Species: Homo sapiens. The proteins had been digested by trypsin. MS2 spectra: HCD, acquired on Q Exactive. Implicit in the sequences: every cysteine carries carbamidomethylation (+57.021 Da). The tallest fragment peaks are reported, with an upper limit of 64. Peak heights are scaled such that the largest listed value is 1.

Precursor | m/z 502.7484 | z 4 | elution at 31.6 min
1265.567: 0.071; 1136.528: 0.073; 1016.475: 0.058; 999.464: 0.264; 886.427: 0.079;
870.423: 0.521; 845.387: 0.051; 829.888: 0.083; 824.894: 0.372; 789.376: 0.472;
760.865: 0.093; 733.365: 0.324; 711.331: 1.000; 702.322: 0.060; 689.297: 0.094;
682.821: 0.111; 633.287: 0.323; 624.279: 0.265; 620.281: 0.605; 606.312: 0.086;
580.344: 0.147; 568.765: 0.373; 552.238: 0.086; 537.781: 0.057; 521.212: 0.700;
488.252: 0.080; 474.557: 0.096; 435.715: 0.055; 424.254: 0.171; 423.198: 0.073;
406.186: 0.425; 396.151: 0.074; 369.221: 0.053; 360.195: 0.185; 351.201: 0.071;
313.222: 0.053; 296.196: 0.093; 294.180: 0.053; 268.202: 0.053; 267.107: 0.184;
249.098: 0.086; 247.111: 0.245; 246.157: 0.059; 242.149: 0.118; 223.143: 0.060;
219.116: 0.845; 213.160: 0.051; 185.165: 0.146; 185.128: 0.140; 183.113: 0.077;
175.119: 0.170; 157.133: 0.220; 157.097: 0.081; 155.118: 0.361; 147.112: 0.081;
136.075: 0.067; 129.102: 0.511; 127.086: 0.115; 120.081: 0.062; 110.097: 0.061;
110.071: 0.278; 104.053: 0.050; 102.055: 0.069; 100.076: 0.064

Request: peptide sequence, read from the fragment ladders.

Neutral mass 2006.964 Da (precursor m/z 502.7484, 4+).

y series | from C-terminus | start H2O + H+ (19.018):
y1 175.119: +156.101 = R
y2 246.157: +71.038 = A
y3 406.186: +160.029 = C(+57.02)
y4 521.212: +115.026 = D
y5 620.281: +99.069 = V
y6 733.365: +113.084 = L/I
y7 870.423: +137.058 = H
y8 999.464: +129.041 = E
y9 1136.528: +137.064 = H
y10 1265.567: +129.039 = E
Subtract the last y ion from the whole peptide (MH+): 742.40 = a gap that this step does not resolve

b series, N-terminal residue first, counted from a proton (1.007):
b2 247.111: +246.104 = possibly M(+15.99) + V
b3 360.195: +113.084 = L/I
b 488.252: +128.057 = possibly Q, or A + G

Between the cleavages of b 488.252 and y 1265.567, by the precursor mass: 255.16 = possibly R + V

What the steps support is {246.104}L{128.057}{255.16}EHEHLVDCAR; they leave the rest open. L stands for leucine or isoleucine, which have the same mass.

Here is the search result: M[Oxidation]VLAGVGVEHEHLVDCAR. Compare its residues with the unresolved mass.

246.104 = M[Oxidation]V (calculated 246.104)
128.057 = AG (calculated 128.059)
255.16 = VGV (calculated 255.158)
Total: 2006.967 Da calculated, 2006.964 Da from the precursor.

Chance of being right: 99%
Annotated peaks:
y1 175.119
y2 246.157
y3 406.186
y4 521.212
y5 620.281
y6 733.365
y7 870.423
y7++ 435.715
y8 999.464
y9 1136.528
y9++ 568.765
y10 1265.567
y10++ 633.287
y11++ 682.821
y12++ 711.331
y12+++ 474.557
y13++ 760.865
y14++ 789.376
y15++ 824.894
b2 247.111
b3 360.195
b5 488.252
y10-H2O++ 624.279
y12-H2O++ 702.322
b2-CH4SO 183.113
b3-CH4SO 296.196
b5-CH4SO 424.254
b7-CH4SO 580.344
a2 219.116
int(GV-CO) 129.102
int(GV) 157.097
int(LA-CO) 157.133
int(LA) 185.128
int(VL-CO) 185.165
int(VL) 213.160
int(LAG) 242.149
int(EH-H2O) 249.098
int(EH) 267.107
int(EHE) 396.151
int(GVEH) 423.198
imm E 102.055
imm M 104.053
imm H 110.071